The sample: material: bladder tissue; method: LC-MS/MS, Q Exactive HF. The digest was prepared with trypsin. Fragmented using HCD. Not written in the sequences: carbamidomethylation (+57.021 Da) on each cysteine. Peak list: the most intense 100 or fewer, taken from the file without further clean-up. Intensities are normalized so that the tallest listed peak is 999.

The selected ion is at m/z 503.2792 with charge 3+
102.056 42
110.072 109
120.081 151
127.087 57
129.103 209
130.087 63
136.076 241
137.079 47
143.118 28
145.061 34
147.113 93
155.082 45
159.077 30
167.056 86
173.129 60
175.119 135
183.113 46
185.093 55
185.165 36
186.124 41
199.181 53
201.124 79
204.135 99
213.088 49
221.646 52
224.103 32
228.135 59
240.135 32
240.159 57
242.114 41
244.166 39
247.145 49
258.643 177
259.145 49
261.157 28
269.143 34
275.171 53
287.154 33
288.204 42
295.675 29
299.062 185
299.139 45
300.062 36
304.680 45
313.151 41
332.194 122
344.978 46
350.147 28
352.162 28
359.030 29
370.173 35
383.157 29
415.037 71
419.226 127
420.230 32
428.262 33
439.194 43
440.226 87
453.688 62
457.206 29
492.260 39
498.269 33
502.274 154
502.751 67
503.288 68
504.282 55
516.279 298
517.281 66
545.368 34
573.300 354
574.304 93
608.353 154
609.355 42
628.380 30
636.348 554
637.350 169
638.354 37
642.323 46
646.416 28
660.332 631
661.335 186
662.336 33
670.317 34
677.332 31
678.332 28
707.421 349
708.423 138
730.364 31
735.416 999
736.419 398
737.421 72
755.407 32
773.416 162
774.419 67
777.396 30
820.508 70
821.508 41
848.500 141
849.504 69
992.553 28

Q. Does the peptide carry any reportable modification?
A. Yes, list acetylation on the N-terminus.

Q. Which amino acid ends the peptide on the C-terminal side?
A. Lysine, written K.

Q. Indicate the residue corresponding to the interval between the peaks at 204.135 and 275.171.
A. A residue mass of 71.037, that of alanine (A), matches the observed gap of 71.036.

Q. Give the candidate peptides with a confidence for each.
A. [+42.0106]-SGPRPVVLSGPSGAGK (prob. 99%)

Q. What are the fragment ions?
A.
102.056 → a1
127.087 → int. GP-CO
129.103 → y1-H2O
130.087 → y1-NH3
145.061 → int. SG
147.113 → y1
155.082 → int. GP
159.077 → a2
173.129 → int. LS-CO
183.113 → int. LS-H2O
185.093 → int. PS
186.124 → y2-H2O
201.124 → int. LS
204.135 → y2
224.103 → int. SGP-H2O
242.114 → int. SGP
258.643 → y6++
259.145 → y6++ isotope
269.143 → b5++
275.171 → y3
287.154 → y7++
313.151 → int. PSGA
332.194 → y4
370.173 → int. PSGAG
419.226 → y5
420.230 → y5 isotope
440.226 → b4
498.269 → y6-H2O
516.279 → y6
517.281 → y6 isotope
573.300 → y7
574.304 → y7 isotope
608.353 → a6
609.355 → a6 isotope
636.348 → b6
637.350 → b6 isotope
638.354 → b6 2nd isotope
642.323 → y8-H2O
660.332 → y8
661.335 → y8 isotope
662.336 → y8 2nd isotope
707.421 → a7
708.423 → a7 isotope
735.416 → b7
736.419 → b7 isotope
737.421 → b7 2nd isotope
755.407 → y9-H2O
773.416 → y9
774.419 → y9 isotope
820.508 → a8
821.508 → a8 isotope
848.500 → b8
849.504 → b8 isotope
992.553 → b10